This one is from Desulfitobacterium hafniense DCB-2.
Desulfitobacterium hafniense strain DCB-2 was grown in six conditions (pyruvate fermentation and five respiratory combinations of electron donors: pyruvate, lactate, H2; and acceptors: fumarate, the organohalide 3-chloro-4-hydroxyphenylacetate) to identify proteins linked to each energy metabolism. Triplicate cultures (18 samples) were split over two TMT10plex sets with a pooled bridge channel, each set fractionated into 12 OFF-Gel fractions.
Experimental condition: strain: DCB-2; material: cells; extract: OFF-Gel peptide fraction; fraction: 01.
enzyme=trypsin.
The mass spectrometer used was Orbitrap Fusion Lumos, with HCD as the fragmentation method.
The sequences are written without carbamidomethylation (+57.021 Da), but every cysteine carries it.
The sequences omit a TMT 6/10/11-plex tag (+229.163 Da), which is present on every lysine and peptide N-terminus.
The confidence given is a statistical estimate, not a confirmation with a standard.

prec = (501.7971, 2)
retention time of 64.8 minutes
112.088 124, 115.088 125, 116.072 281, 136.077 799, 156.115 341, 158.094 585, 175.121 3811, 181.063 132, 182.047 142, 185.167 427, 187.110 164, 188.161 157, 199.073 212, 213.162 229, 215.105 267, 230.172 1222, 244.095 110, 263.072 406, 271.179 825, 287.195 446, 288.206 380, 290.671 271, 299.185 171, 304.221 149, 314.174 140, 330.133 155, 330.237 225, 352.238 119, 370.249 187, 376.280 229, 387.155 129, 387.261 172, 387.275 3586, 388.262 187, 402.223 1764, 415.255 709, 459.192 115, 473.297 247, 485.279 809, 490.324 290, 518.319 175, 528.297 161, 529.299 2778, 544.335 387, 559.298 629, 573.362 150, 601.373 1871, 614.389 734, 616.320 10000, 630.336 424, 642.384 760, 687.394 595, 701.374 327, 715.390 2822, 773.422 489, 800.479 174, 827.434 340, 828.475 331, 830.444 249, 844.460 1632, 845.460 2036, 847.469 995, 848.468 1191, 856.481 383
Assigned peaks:
- 175.121: y1
- 288.206: y2
- 387.275: y3
- 601.373: y5
- 287.195: b1
- 402.223: b2
- 616.320: b4
- 715.390: b5
- 828.475: b6
- 158.094: y1-NH3
- 271.179: y2-NH3
- 370.249: y3-NH3
- 485.279: y4-NH3
- 473.297: a3
- 687.394: a5
- 800.479: a6
- 185.167: VI-CO internal
- 187.110: DV-CO internal
- 213.162: VI internal
- 215.105: DV internal
- 314.174: VDV internal
- 330.133: DVD internal
- 112.088: immonium R-NH3
- 230.172: whole tag
Leading candidate: GDVDVIR - 0.95
Mods: only the fixed ones
Calculated mass: 1001.5708 Da
Mass error: +8.8 ppm
Matched intensity: 62%
Protein match: NAD-dependent glycerol-3-phosphate dehydrogenase domain protein (Dhaf_0154, B8FZD9)
Position in protein: 231-237
Taxon: Desulfitobacterium hafniense
Neutral mass: 1001.580 Da